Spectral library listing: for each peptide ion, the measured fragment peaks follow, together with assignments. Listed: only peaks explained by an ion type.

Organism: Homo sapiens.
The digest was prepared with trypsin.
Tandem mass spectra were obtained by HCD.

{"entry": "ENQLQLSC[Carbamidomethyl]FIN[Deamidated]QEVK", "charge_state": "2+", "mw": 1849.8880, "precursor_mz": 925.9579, "mz_values": [101.072,102.056,120.082,129.103,130.087,133.044,147.114,173.130,201.125,216.099,226.083,229.119,242.151,243.110,244.094,246.183,258.111,354.143,372.152,467.227,468.217,485.233,486.259,503.283,595.289,618.312,708.369,878.466,1038.492,1125.536,1238.608,1366.655], "intensity_values": [41,10,47,43,30,29,38,12,22,6,54,9,25,21,22,11,7,100,52,24,8,19,7,24,8,29,11,7,8,45,16,10], "label": ["imm. Q","a_1","imm. F","y_1-H2O","y_1-NH3","imm. C(cam)","y_1","internal LS-CO","internal LS","a_2","b_2-H2O","internal IN[Deamidated]","internal QL","internal NQ","b_2","y_2","internal QE","b_3-H2O","b_3","b_4-H2O","b_4-NH3","b_4","y_4-NH3","y_4","b_5-H2O","y_5","b_6-H2O","y_7","y_8","y_9","y_10","y_11"]}
How sure: 0.98

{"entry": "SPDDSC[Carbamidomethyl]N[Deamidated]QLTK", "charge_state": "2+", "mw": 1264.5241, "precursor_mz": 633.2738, "mz_values": [101.072,101.109,129.103,130.087,133.044,147.114,157.098,167.083,185.058,185.093,187.146,203.068,213.088,215.141,230.151,231.063,244.094,248.072,248.162,282.110,300.121,318.096,328.116,345.088,361.246,363.101,397.137,404.127,415.148,417.196,426.205,471.295,472.280,478.127,484.172,489.306,491.161,502.184,517.208,580.752,589.757,604.335,624.269,624.769,690.208,759.231,764.365,777.244,851.399,905.292,948.409,966.427,1063.441,1081.454], "intensity_values": [7,3,50,22,10,47,100,4,6,63,3,6,43,3,11,6,4,5,46,18,31,3,25,3,19,4,6,7,29,11,3,7,9,2,6,22,4,6,3,15,80,13,12,16,8,3,23,6,40,5,4,39,5,54], "label": ["imm. Q","imm. K","y_1-H2O","y_1-NH3","imm. C(cam)","y_1","a_2","b_2-H2O","internal DS-H2O","b_2","internal LT-CO","internal DS","internal PD","internal LT","y_2-H2O","internal DD","internal N[Deamidated]Q","internal SC[Carbamidomethyl]","y_2","b_3-H2O","b_3","internal DDS","internal PDD","internal DSC[Carbamidomethyl]-H2O","y_3","internal DSC[Carbamidomethyl]","b_4-H2O","internal C[Carbamidomethyl]N[Deamidated]Q","b_4","y_7-H2O^2","y_7^2","y_4-H2O","y_4-NH3","internal DDSC[Carbamidomethyl]","b_5-H2O","y_4","internal SC[Carbamidomethyl]N[Deamidated]Q","b_5","internal C[Carbamidomethyl]N[Deamidated]QL","y_10-H2O^2","y_10^2","y_5","precursor-H2O^2","precursor-H2O^2 iso1","internal PDDSC[Carbamidomethyl]N[Deamidated]","b_7-H2O","y_6","b_7","y_7","b_8","y_8-H2O","y_8","y_9-H2O","y_9"]}
How sure: 0.99

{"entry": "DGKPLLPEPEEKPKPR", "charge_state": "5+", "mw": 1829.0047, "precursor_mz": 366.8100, "mz_values": [112.087,158.093,175.119,255.145,272.172,283.140,301.151,324.229,338.134,339.239,356.145,398.205,400.268,480.294,483.295,484.241,490.781,493.277,497.320,511.288,624.372,625.417,754.457,883.503], "intensity_values": [4,5,45,8,68,11,8,5,4,4,20,5,6,4,8,6,11,7,100,87,21,15,19,9], "label": ["imm. R-NH3","y_1-NH3","y_1","y_2-NH3","y_2","b_3-H2O","b_3","internal PLL","internal EPE-H2O","internal KPL","internal EPE","b_4","y_3","y_4-NH3","a_5","internal PEEK","y_8^2","b_5-H2O","y_4","b_5","b_6","y_5","y_6","y_7"]}
How sure: 0.99